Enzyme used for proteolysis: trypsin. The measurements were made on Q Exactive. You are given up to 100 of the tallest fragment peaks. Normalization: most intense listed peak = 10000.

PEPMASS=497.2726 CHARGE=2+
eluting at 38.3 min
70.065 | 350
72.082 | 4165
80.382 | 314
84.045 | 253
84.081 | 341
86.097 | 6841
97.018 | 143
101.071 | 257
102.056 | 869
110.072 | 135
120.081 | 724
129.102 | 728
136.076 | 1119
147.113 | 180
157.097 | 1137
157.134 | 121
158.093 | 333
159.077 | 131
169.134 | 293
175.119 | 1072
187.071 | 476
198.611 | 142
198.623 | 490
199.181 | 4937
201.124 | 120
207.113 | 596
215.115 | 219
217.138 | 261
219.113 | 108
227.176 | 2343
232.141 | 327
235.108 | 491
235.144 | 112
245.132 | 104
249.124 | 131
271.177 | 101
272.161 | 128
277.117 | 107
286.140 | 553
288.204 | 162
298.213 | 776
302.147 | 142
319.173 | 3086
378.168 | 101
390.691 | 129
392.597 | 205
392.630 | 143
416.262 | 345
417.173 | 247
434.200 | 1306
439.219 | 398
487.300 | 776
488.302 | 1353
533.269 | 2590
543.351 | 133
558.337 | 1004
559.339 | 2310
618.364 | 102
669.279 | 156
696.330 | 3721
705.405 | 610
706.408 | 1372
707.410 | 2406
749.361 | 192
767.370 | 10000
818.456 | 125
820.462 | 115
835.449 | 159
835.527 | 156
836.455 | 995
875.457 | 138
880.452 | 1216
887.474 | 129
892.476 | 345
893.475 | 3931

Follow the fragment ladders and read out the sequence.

From precursor m/z 497.2726 and charge 2+, the neutral mass comes to 992.531 Da.

The y ions, taken from the C-terminus, build up from water plus a proton (19.018):
y1 175.119: +156.101 = R
y2 232.141: +57.022 = G
y3 319.173: +87.032 = S
y4 434.200: +115.027 = D
y5 533.269: +99.069 = V
y6 696.330: +163.061 = Y
y7 767.370: +71.040 = A
y8 880.452: +113.082 = L/I
The gap from the last y ion to the whole peptide (MH+) is 113.09, which corresponds to L/I

b series, N-terminal end first, starting from the mass of a proton (1.007):
b2 227.176: +226.169 = maybe L/I + L/I
b3 298.213: +71.037 = A

LLAYVDSGR matches; calculated mass 992.529 Da. The ladders do not distinguish L from I.

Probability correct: 0.99
Marked peaks: imm. V at 72.082, imm. L/I at 86.097, imm. Y at 136.076, y1-NH3+ at 158.093, y1+ at 175.119, a2+ at 199.181, internal AY-CO at 207.113, y2-NH3+ at 215.115, b2+ at 227.176, y2+ at 232.141, internal AY at 235.108, b3+ at 298.213, y3-NH3+ at 302.147, y3+ at 319.173, internal YVD at 378.168, y4-NH3+ at 417.173, y4+ at 434.200, y5+ at 533.269, y6+ at 696.330, y7-H2O+ at 749.361, y7+ at 767.370, y8+ at 880.452
Further peaks fit a co-eluting peptide: VGEFAAQIR/2 at m/z 495.77, with b2+ at 157.097, b3+ at 286.140, y2+ at 288.204, y3+ at 416.262, y4+ at 487.300, y5+ at 558.337, y6+ at 705.405